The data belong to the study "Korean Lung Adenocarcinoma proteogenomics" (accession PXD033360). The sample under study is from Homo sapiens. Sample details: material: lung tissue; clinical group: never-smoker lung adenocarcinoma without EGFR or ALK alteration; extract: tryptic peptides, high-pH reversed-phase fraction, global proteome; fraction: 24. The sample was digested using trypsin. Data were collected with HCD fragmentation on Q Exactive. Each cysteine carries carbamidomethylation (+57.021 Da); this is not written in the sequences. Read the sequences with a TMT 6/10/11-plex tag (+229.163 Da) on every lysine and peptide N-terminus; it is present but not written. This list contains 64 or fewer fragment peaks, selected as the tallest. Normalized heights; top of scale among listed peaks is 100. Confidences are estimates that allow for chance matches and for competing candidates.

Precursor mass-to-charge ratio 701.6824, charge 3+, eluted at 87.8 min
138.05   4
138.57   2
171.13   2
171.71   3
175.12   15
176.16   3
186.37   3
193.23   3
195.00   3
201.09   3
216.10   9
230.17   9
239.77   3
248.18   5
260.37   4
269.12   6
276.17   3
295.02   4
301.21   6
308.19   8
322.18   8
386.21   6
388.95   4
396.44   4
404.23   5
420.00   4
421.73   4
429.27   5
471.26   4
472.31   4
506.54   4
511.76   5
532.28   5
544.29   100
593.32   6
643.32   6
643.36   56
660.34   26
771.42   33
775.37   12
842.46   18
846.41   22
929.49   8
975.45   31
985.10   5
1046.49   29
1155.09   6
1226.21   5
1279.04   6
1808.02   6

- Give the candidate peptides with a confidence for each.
  AQDVQASQAEADQQQTR
Confidence in the match: 0.99

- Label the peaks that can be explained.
  175.12 y1; 201.09 AE internal; 216.10 SQ internal; 230.17 tag ion; 276.17 y2; 301.21 b1; 386.21 y3-H2O; 404.23 y3; 429.27 b2; 532.28 y4; 544.29 b3; 643.32 y5-NH3; 643.36 b4; 660.34 y5; 771.42 b5; 775.37 y6; 842.46 b6; 846.41 y7; 929.49 b7; 975.45 y8; 1046.49 y9

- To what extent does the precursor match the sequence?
  With a calculated m/z of 701.6803, the error comes to +3.0 ppm.